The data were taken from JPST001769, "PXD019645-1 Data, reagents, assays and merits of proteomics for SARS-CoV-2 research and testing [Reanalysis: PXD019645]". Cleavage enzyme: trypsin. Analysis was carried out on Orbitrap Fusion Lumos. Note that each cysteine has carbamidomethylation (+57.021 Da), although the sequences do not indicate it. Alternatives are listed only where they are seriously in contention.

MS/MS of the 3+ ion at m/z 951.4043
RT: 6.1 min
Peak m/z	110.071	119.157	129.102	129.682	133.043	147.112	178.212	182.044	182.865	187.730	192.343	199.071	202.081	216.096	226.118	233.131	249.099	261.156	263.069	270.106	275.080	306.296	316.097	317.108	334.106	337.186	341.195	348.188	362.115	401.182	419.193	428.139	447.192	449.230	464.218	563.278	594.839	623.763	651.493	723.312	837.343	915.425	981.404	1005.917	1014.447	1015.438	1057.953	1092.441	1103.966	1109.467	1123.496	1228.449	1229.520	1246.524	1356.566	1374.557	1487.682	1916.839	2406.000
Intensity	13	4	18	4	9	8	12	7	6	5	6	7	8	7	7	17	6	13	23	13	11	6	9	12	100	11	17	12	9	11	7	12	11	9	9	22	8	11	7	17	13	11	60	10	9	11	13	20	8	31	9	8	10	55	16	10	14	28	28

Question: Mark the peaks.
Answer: y1 +K = 147.112, y2 +N = 261.156, y3 +S = 348.188, y4 +T = 449.230, y6 +GG = 563.278, y7 +C = 723.312, y8 +N = 837.343, y10 +GS = 981.404, y11 +Q = 1109.467, y12 +H = 1246.524, y12²⁺ = 623.763, y13 +Q = 1374.557, y14 +L = 1487.682, y17²⁺ +NDI = 915.425, y18 +S = 1916.839, y21²⁺ +NSQ = 1123.496, y22 +C = 2406.000, b3 +ADM[+15.9949] = 334.106, b4 +L = 447.192, y1-H2O = 129.102, y11-NH3 = 1092.441, y12-NH3 = 1229.520, y13-H2O = 1356.566, y19-NH3²⁺ = 1014.447, y20-NH3²⁺ = 1057.953, b3-CH4SO = 270.106, b3-H2O = 316.097, a4 = 419.193, internal NS = 202.081, internal SQ = 216.096, internal DM[+15.9949] = 263.069, internal CN = 275.080, internal SND = 317.108, internal CNS = 362.115, imm. H = 110.071, imm. C(cam) = 133.043

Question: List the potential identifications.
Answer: ADM[+15.9949]LCNSQSNDILQHQGSNCGGTSNK
Conf.: firm
Not ruled out: none found

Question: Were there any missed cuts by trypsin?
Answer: The peptide contains none.

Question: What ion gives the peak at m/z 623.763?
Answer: The ion y12²⁺ accounts for m/z 623.763: the last 12 residues (HQGSNCGGTSNK), charge 2+.